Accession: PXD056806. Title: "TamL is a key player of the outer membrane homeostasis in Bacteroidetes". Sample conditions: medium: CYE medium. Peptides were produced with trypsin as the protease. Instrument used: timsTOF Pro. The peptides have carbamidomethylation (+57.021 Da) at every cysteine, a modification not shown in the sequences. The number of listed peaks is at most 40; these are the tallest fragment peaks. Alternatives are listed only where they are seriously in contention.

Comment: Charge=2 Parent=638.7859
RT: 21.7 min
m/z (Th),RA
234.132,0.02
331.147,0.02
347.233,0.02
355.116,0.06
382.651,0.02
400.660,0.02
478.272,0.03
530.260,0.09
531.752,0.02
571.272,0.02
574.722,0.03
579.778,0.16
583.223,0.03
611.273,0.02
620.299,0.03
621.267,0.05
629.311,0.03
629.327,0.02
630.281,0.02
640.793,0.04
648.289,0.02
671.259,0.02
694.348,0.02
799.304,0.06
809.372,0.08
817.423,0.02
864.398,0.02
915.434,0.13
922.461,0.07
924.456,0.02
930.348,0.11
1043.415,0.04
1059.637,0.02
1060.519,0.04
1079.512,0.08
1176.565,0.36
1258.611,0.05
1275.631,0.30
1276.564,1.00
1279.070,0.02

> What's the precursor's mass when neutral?
1275.557 Da; that is (m/z − 1.00728) times 2.

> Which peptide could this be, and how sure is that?
GCHLDSEMISK
How sure: confident, 99%

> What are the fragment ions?
y_3 = 347.23, b_3 = 355.12, y_4 = 478.27, y_9++ = 530.26, b_5 = 583.22, parent-NH3++ = 630.28, y_6 = 694.35, b_7 = 799.30, y_7 = 809.37, y_8 = 922.46, b_8 = 930.35, b_9 = 1043.42, parent = 1276.56

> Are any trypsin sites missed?
None were missed.

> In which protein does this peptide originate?
Hydrogenase accessory protein HypB (Fjoh_3904, A5FD02), residues 159 to 169.

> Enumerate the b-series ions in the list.
b3, b5, b7, b8 and b9.

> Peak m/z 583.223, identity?
The ion at m/z 583.223 is b_5, corresponding to the first 5 residues (GCHLD), charge 1+.